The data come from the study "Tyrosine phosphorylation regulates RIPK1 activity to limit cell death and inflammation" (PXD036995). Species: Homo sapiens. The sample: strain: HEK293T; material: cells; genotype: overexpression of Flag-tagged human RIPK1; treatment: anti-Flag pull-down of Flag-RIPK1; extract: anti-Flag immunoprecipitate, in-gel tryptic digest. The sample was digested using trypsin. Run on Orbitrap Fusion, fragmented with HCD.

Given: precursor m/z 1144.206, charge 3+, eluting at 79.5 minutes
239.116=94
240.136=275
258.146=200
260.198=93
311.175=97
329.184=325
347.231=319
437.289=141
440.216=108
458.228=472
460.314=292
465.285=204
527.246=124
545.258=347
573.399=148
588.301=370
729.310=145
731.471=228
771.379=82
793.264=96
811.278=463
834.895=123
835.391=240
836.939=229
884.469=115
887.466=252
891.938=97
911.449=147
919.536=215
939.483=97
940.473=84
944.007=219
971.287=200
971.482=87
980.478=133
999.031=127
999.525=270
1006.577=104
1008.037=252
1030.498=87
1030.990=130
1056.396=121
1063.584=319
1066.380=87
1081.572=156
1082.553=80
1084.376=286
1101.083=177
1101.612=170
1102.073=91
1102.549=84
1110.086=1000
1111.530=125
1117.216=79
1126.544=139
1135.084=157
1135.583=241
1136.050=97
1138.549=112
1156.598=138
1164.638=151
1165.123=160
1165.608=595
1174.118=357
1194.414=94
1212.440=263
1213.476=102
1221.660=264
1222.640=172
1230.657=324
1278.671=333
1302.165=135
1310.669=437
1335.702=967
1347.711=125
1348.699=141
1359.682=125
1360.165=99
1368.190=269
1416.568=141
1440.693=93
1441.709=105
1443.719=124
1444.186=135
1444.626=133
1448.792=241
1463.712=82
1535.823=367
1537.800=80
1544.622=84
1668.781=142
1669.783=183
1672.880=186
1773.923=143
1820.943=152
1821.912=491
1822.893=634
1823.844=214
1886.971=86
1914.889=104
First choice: KEAESC(triox)DC(cam)LQGFQLTHSLGGGTGSGMGTLLISK (40%); KEAESC(triox)DC(cam)LQGFQLTHSLGGGTGSGMGTLLLSK (40%)
Mass alone cannot separate the I and L versions.
Precursor neutral mass: 3429.596 Da
Fragment annotation under the best match: [(1110.086, "y23++"), (1335.702, "y15"), (1165.608, "y24-NH3++"), (458.228, "b4"), (811.278, "b7"), (1310.669, "y26++"), (1535.823, "y17"), (1174.118, "y24++"), (545.258, "b5"), (1278.671, "y14"), (329.184, "b3"), (1230.657, "y25++"), (1063.584, "y11"), (347.231, "y3"), (460.314, "y4"), (240.136, "b2-H2O"), (999.525, "y21-NH3++"), (1368.190, "y27++"), (1221.660, "y13"), (1212.440, "b10"), (887.466, "y19++"), (1008.037, "y21++"), (1448.792, "y16"), (836.939, "y18++"), (731.471, "y7"), (944.007, "y20++"), (919.536, "y9"), (258.146, "b2"), (1672.880, "y18"), (1101.083, "y23-H2O++"), (1165.123, "y24-H2O++"), (1081.572, "y22++"), (1164.638, "y12"), (573.399, "y5"), (1773.923, "y19"), (1416.568, "b12"), (1302.165, "y26-NH3++"), (999.031, "y21-H2O++"), (1359.682, "y27-NH3++"), (527.246, "b5-H2O"), (1138.549, "precursor-NH3+++"), (440.216, "b4-H2O"), (1006.577, "y10"), (311.175, "b3-H2O"), (793.264, "b7-H2O"), (239.116, "internal TH"), (1066.380, "b9-H2O"), (1544.622, "b13")]